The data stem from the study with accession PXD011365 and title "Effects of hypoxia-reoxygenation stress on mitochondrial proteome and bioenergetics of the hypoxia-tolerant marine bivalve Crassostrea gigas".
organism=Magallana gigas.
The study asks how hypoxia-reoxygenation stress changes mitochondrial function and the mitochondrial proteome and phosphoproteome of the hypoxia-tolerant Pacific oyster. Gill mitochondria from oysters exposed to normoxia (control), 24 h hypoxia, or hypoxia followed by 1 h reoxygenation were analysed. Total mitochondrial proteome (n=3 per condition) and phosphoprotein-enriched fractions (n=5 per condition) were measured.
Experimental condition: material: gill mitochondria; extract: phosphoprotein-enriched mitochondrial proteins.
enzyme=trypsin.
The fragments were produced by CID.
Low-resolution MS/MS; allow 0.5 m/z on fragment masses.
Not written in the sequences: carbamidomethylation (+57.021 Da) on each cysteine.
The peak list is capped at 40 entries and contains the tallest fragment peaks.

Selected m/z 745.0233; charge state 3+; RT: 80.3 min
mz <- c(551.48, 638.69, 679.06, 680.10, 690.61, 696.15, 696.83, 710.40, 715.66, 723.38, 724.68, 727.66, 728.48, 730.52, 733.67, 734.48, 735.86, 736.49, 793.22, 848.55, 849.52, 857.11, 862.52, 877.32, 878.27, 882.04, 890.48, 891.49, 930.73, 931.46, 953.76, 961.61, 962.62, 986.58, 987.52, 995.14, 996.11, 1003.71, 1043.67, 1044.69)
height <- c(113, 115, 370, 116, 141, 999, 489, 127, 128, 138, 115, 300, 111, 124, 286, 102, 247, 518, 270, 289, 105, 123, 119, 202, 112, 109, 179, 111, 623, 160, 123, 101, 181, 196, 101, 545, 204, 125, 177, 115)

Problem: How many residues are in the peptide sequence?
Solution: Number of residues: 18.

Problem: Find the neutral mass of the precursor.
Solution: The value is 2232.048 Da, the product of (m/z − 1.00728) and 3.

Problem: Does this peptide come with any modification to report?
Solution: None to report.

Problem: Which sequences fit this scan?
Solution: FPEFQNNPQLQSHDQIYQ [good]

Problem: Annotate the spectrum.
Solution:
- y15²⁺, 930.73
- y16²⁺, 995.14
- y11²⁺, 679.06
- y13²⁺, 793.22
- y12²⁺, 735.86
- b7, 877.32
- b16²⁺, 962.62
- y7, 890.48
- y17²⁺, 1043.67
- y14²⁺, 857.11
- b7 M+1, 878.27
- y7 M+1, 891.49

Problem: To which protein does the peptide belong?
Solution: Acetyl-coenzyme A synthetase (A0A8W8HUC6), residues 42 to 59.

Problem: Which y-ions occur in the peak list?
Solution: y7, y11, y12, y13, y14, y15, y16 and y17.